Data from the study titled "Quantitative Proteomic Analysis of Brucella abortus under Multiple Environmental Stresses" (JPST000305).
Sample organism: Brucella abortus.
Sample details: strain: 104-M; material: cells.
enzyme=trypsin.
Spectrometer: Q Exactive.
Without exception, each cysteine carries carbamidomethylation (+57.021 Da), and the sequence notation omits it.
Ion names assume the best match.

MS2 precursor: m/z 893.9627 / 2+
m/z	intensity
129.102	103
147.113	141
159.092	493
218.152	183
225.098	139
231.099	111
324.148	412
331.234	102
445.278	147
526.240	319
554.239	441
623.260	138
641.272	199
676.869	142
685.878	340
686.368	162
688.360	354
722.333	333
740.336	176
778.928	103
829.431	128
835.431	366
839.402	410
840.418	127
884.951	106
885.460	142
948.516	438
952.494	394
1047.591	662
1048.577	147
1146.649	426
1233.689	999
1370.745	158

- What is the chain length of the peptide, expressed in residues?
  It has 15 residues.

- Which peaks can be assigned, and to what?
  147.113 y_1, 218.152 y_2, 331.234 y_3, 445.278 y_4, 688.360 y_6, 835.431 y_7, 948.516 y_8, 1047.591 y_9, 1146.649 y_10, 1233.689 y_11, 1370.745 y_12, 685.878 y_12^2+, 778.928 y_13^2+, 231.099 b_2, 554.239 b_4, 641.272 b_5, 740.336 b_6, 839.402 b_7, 952.494 b_8, 129.102 y_1-H2O, 676.869 y_12-H2O^2+, 623.260 b_5-H2O, 722.333 b_6-H2O, 526.240 a_4, 884.951 p-H2O^2+, 885.460 p-NH3^2+, 225.098 internal-HS, 324.148 internal-WH, 159.092 immonium W

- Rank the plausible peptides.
  1) TEWHSVVIFNENLAK: 0.99